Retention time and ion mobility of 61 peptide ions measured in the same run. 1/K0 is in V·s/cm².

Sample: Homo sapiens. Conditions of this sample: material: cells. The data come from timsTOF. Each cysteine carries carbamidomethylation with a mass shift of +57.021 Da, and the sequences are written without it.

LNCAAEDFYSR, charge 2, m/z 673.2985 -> 1/K0 0.966, RT 30.3 min
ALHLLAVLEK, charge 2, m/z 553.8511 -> 1/K0 0.911, RT 54.9 min
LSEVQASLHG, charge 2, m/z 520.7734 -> 1/K0 0.860, RT 22.6 min
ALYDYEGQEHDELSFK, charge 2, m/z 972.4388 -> 1/K0 1.178, RT 44.3 min
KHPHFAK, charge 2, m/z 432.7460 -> 1/K0 0.772, RT 1.1 min
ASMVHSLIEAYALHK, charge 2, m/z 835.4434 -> 1/K0 1.139, RT 51.2 min
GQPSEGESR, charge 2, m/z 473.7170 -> 1/K0 0.773, RT 5.2 min
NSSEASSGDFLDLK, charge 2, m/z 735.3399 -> 1/K0 0.997, RT 45.3 min
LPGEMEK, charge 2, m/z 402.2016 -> 1/K0 0.766, RT 12.8 min
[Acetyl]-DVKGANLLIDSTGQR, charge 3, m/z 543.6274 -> 1/K0 0.817, RT 27.5 min
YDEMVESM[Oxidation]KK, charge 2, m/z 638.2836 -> 1/K0 0.957, RT 8.7 min
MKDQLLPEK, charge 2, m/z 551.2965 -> 1/K0 0.882, RT 18.9 min
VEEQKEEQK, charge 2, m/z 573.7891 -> 1/K0 0.881, RT 1.1 min
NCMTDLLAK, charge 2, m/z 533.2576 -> 1/K0 0.897, RT 41.8 min
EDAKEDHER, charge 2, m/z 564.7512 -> 1/K0 0.861, RT 0.3 min
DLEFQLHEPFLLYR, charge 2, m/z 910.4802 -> 1/K0 1.153, RT 79.2 min
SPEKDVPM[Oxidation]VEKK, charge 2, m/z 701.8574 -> 1/K0 1.005, RT 14.0 min
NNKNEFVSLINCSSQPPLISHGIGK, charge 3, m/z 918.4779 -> 1/K0 0.970, RT 58.2 min
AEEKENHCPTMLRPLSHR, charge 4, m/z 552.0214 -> 1/K0 0.869, RT 12.3 min
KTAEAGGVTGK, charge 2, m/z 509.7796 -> 1/K0 0.842, RT 6.3 min
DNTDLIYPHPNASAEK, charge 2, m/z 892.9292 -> 1/K0 1.095, RT 30.7 min
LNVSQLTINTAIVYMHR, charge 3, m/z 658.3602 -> 1/K0 0.928, RT 71.8 min
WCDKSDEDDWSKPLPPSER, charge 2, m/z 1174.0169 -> 1/K0 1.228, RT 31.0 min
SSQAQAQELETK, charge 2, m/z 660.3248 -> 1/K0 0.967, RT 9.9 min
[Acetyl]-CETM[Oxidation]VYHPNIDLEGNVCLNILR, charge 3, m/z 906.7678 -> 1/K0 1.007, RT 60.3 min
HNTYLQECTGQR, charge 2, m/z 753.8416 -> 1/K0 0.999, RT 10.9 min
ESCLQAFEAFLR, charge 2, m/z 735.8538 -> 1/K0 0.999, RT 81.0 min
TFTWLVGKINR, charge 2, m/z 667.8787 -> 1/K0 0.997, RT 48.6 min
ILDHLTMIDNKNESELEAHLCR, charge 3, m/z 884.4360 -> 1/K0 1.109, RT 48.9 min
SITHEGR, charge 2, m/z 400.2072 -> 1/K0 0.769, RT 4.0 min
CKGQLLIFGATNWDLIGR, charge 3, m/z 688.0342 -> 1/K0 0.888, RT 79.0 min
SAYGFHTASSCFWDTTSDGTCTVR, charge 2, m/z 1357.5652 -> 1/K0 1.328, RT 50.1 min
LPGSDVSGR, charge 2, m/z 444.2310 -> 1/K0 0.794, RT 11.0 min
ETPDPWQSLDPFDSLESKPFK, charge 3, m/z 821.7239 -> 1/K0 0.961, RT 80.2 min
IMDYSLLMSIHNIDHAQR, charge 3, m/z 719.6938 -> 1/K0 0.975, RT 61.7 min
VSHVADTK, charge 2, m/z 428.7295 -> 1/K0 0.782, RT 3.4 min
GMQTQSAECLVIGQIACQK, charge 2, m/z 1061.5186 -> 1/K0 1.202, RT 57.1 min
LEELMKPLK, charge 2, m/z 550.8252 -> 1/K0 0.910, RT 30.5 min
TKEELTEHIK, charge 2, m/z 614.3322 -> 1/K0 0.940, RT 8.7 min
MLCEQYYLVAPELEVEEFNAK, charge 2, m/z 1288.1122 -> 1/K0 1.331, RT 81.1 min
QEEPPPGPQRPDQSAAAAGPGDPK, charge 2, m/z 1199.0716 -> 1/K0 1.235, RT 15.5 min
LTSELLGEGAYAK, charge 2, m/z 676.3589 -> 1/K0 0.972, RT 40.3 min
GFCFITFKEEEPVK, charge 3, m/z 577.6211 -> 1/K0 0.847, RT 57.4 min
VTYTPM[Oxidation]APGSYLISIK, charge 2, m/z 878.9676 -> 1/K0 1.122, RT 62.3 min
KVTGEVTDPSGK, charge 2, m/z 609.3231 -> 1/K0 0.930, RT 7.5 min
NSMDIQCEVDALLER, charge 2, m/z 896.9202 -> 1/K0 1.117, RT 78.8 min
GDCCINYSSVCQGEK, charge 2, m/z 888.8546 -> 1/K0 1.074, RT 24.3 min
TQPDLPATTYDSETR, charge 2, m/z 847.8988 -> 1/K0 1.059, RT 29.9 min
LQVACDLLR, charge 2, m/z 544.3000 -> 1/K0 0.885, RT 46.0 min
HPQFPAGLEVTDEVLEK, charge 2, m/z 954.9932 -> 1/K0 1.184, RT 58.1 min
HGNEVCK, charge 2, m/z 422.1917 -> 1/K0 0.783, RT 7.8 min
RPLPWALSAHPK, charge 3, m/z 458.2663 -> 1/K0 0.794, RT 30.5 min
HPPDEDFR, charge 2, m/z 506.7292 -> 1/K0 0.842, RT 9.4 min
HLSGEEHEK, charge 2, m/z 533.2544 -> 1/K0 0.856, RT 0.8 min
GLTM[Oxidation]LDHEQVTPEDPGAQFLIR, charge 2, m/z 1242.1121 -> 1/K0 1.277, RT 59.9 min
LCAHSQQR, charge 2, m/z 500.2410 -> 1/K0 0.835, RT 2.9 min
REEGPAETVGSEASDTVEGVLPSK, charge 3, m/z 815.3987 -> 1/K0 0.943, RT 47.5 min
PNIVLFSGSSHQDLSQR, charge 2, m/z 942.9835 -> 1/K0 1.180, RT 42.9 min
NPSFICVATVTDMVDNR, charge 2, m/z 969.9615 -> 1/K0 1.170, RT 72.6 min
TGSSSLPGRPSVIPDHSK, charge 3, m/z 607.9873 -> 1/K0 0.820, RT 20.3 min
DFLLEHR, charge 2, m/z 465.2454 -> 1/K0 0.820, RT 31.4 min